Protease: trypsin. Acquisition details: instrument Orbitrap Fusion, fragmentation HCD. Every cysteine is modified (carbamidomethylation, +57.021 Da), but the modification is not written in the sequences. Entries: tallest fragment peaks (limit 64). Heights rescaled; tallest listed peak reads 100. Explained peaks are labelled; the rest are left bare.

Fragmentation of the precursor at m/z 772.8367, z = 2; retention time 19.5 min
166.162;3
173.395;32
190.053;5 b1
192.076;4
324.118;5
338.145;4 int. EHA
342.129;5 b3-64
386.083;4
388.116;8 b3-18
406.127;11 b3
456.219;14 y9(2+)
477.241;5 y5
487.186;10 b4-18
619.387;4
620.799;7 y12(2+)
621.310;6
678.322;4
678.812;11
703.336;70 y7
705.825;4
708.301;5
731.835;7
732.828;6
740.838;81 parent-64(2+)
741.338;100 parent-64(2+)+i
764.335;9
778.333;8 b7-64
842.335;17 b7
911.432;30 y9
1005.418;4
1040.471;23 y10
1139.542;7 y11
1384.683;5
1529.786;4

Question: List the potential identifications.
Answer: [Acetyl]-M[Oxidation]DTVEHAPETSGGR
Confidence: secure